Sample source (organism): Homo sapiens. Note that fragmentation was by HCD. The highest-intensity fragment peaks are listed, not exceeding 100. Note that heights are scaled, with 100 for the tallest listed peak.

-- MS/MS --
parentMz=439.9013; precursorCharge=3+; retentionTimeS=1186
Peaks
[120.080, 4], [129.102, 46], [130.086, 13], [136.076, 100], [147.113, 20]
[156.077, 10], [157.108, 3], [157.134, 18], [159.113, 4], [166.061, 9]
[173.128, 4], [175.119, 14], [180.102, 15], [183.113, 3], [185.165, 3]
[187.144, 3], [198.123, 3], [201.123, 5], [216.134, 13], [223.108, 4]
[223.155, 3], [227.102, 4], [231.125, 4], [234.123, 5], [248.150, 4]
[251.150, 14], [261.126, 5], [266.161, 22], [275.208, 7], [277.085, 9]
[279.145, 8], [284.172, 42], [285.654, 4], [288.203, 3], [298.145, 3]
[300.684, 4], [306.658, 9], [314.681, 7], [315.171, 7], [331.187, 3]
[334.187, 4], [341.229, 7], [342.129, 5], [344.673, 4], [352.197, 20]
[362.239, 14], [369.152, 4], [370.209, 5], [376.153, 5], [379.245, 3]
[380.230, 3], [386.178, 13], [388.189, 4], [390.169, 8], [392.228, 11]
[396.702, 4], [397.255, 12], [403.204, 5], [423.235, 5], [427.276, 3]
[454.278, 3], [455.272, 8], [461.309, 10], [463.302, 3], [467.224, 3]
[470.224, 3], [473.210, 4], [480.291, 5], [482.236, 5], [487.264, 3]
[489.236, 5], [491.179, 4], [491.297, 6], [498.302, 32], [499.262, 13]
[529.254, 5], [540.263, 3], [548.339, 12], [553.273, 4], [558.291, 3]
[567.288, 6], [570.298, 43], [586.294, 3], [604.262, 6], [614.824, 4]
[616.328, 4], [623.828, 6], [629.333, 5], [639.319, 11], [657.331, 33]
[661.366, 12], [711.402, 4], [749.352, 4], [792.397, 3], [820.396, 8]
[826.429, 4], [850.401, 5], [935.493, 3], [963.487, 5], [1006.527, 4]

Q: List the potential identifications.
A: ALRNDSYTLHK
ID confidence: 0.99

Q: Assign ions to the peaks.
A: {"147.113": "y1", "284.172": "y2", "397.255": "y3", "498.302": "y4", "661.366": "y5", "331.187": "y5++", "489.236": "y8++", "567.288": "y9++", "623.828": "y10++", "341.229": "b3", "455.272": "b4", "570.298": "b5", "285.654": "b5++", "657.331": "b6", "820.396": "b7", "586.294": "b10++", "129.102": "y1-H2O", "130.086": "y1-NH3", "266.161": "y2-H2O", "379.245": "y3-H2O", "380.230": "y3-NH3", "480.291": "y4-H2O", "614.824": "y10-H2O++", "553.273": "b5-NH3", "639.319": "b6-H2O", "157.134": "a2", "427.276": "a4", "629.333": "a6", "792.397": "a7", "223.155": "internal LH-CO", "251.150": "internal LH", "334.187": "internal TLH-H2O", "352.197": "internal TLH", "386.178": "internal RND", "473.210": "internal RNDS", "499.262": "internal LRND", "136.076": "imm. Y"}

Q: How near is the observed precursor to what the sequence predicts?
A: Taking 439.9018 as the calculated m/z, the error equals -1.2 ppm.

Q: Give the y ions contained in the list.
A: y1, y2, y3, y4, y5, y8, y9 and y10.

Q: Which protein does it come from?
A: 26S proteasome regulatory subunit 8 (PSMC5, P62195), residues 115 to 125.

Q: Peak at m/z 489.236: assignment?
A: m/z 489.236 corresponds to y8++, i.e. the last 8 residues (NDSYTLHK), charge 2+.